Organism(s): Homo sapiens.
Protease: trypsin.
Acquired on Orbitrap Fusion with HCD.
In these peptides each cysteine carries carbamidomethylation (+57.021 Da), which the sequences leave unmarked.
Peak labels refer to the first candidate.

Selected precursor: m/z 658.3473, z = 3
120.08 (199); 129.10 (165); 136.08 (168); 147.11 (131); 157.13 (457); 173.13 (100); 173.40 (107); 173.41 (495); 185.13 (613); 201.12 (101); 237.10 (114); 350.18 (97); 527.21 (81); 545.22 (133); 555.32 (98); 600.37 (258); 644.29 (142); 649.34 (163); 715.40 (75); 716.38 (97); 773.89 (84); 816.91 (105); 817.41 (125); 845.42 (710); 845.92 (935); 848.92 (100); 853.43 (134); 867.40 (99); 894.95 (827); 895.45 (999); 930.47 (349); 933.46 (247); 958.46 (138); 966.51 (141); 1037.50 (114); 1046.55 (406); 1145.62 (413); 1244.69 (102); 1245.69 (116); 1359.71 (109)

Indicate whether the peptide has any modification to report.
Yes, the peptide bears dioxidation on W12.

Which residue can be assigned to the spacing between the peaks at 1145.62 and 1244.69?
With a residue mass of 99.07, valine (V) matches the gap of 99.07.

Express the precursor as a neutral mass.
Computed: 1972.020 Da. Method: (m/z − 1.00728) × 3.

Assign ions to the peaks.
147.11 (y1 +K); 600.37 (y5); 715.40 (y6 +D); 933.46 (y7 +W[Dioxidation]); 1046.55 (y8 +I); 1145.62 (y9 +V); 1244.69 (y10 +V); 1359.71 (y11 +D); 816.91 (y14^2 +SDA); 845.42 (y15^2 +G); 894.95 (y16^2 +V); 930.47 (y17^2 +A); 185.13 (b2 +IA); 129.10 (y1-H2O); 157.13 (a2); 817.41 (y14^2 iso1); 845.92 (y15^2 iso1); 895.45 (y16^2 iso1); 1245.69 (y10 iso1)

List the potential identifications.
IAVGSDADVVIW[Dioxidation]DPDKLK (90%)

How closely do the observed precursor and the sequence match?
m/z calculated: 658.3457. Resulting error: +2.4 ppm.

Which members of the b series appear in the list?
b2.

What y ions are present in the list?
y1, y5, y6, y7, y8, y9, y10, y11, y14, y15, y16 and y17.

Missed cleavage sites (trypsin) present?
Cleavage did not occur after K16; the total is 1.